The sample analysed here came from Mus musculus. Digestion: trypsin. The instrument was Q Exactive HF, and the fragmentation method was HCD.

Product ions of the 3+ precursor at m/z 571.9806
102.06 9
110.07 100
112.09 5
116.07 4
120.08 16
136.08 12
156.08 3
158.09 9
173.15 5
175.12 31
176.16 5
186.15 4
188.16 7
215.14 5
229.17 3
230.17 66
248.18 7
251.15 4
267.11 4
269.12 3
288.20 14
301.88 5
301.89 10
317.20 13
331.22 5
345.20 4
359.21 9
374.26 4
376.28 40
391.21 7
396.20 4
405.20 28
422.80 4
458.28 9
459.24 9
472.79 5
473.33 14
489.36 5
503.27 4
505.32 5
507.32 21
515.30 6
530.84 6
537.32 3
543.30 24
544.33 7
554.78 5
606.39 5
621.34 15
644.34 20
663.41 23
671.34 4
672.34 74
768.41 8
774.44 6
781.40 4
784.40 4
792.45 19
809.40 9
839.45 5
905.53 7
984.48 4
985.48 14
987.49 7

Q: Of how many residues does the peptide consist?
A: 11 residues.

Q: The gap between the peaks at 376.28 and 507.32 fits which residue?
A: A residue mass of 131.04, that of methionine (M), matches the observed gap of 131.04.

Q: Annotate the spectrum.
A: 102.06 imm(E), 110.07 imm(H), 230.17 whole tag, 251.15 internal HL, 267.11 internal EH, 317.20 b1+, 376.28 y1+, 396.20 b5-H2O++, 405.20 b5++, 507.32 y2+, 515.30 a3+, 543.30 b3+, 554.78 b8++, 606.39 y3+, 644.34 a4+, 663.41 y4+, 672.34 b4+, 774.44 y5-H2O+, 781.40 a5+, 792.45 y5+, 809.40 b5+, 905.53 y6+

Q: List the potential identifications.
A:
#1 (+229.16)-SPEEHLEGVMK(+229.16) | secure

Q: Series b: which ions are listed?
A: b1, b3, b4, b5 and b8.

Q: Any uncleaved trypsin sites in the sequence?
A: No, none.